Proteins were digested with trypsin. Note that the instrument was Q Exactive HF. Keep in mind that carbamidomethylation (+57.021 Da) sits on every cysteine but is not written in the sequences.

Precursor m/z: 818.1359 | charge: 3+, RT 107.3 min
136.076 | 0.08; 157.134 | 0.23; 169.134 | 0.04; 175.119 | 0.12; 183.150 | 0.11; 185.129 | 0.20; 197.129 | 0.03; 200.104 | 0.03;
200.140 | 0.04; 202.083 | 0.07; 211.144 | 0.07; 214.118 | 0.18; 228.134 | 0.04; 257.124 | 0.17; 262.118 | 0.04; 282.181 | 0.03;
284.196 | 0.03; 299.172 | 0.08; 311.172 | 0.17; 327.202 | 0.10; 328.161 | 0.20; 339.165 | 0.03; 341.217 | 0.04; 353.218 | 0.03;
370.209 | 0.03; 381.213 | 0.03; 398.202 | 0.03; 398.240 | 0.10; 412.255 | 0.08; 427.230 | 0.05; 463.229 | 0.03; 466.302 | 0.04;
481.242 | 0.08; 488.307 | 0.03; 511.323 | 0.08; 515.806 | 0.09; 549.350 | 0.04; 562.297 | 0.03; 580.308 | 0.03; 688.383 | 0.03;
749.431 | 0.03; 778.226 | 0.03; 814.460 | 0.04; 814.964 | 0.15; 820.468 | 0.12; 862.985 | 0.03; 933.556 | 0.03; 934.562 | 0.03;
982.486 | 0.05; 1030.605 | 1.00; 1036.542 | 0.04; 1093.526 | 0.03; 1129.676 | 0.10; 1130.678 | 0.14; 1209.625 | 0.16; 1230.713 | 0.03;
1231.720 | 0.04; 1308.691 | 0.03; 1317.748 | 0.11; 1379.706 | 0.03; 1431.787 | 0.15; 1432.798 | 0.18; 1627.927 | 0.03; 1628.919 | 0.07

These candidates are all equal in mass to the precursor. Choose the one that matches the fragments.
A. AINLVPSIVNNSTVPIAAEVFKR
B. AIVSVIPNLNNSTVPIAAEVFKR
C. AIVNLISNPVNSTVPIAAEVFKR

Which one? C, AIVNLISNPVNSTVPIAAEVFKR.

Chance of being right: 99%
Fragment assignments: 157.13 a2+ | 169.13 internal PV-CO | 175.12 y1+ | 183.15 internal PI-CO | 185.13 b2+ | 197.13 internal PV | 200.14 internal NL-CO | 202.08 internal SN | 211.14 internal PI | 214.12 internal VN | 228.13 internal NL | 282.18 internal PIA | 284.20 b3+ | 311.17 internal NPV | 327.20 internal IVN | 341.22 internal NLI | 353.22 internal PIAA | 381.21 b4-NH3+ | 398.20 internal SNPV | 398.24 b4+ | 511.32 b5+ | 515.81 y9++ | 549.35 y4+ | 749.43 y6+ | 814.46 y15++ | 820.47 y7+ | 933.56 y8+ | 1030.61 y9+ | 1129.68 y10+ | 1230.71 y11+ | 1231.72 y11+ M+1 | 1317.75 y12+ | 1431.79 y13+ | 1432.80 y13+ M+1 | 1627.93 y15+